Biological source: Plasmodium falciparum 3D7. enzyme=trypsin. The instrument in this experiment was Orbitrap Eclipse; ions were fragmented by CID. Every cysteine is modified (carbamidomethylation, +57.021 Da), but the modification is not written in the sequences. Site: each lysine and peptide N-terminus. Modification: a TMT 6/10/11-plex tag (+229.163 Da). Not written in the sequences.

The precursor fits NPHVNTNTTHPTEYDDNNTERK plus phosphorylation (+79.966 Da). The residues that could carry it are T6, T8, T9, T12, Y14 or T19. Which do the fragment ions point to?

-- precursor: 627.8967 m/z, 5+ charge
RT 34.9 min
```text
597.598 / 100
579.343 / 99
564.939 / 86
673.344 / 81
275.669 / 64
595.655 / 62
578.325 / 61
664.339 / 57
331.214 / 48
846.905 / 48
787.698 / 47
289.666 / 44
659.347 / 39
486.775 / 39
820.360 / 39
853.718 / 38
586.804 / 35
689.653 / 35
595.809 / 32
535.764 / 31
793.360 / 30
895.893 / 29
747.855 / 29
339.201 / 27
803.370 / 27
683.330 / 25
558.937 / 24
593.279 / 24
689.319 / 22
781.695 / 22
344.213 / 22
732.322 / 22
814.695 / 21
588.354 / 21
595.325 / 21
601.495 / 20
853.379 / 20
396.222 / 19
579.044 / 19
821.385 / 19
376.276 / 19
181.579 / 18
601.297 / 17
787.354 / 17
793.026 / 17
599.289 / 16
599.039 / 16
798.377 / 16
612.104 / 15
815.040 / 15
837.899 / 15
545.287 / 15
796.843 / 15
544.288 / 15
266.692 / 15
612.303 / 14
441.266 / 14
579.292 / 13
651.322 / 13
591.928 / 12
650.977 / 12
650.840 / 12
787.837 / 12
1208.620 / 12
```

So it is T19: NPHVNTNTTHPTEYDDNNT(+79.97)ERK. y_6²⁺ at 535.764, y_7²⁺ at 593.279 and b_16³⁺ at 689.319 can be explained by T19 but not by Y14. Placement on T19 fits y_6²⁺ at 535.764, y_7²⁺ at 593.279 and b_16³⁺ at 689.319; placement on T12 does not. y_6²⁺ at 535.764, y_12³⁺ at 597.598 and b_10²⁺ at 673.344 can be matched with the modification on T19, but not with it on T9.

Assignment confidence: 0.99
Assignments:
597.60: y_12³⁺
673.34: b_10²⁺
578.33: b_3
664.34: b_10-H2O²⁺
331.21: y_3²⁺
846.91: y_12-H3PO4²⁺
289.67: b_3²⁺
486.78: y_6-H3PO4²⁺
820.36: y_18³⁺
853.72: y_19³⁺ iso1
689.65: b_16³⁺ iso1
595.81: b_9-H2O²⁺
535.76: y_6²⁺
895.89: y_12²⁺
747.86: y_10-H3PO4²⁺
339.20: b_4²⁺
683.33: y_9-H3PO4²⁺
593.28: y_7²⁺
689.32: b_16³⁺
344.21: b_1
732.32: y_9²⁺
853.38: y_19³⁺
396.22: b_5²⁺
376.28: y_1
798.38: y_11-H3PO4²⁺
545.29: b_8-H2O²⁺
796.84: y_10²⁺
544.29: y_7-H3PO4²⁺
266.69: y_2²⁺
441.27: b_2
650.98: b_15³⁺
787.84: y_10-H2O²⁺
1208.62: b_9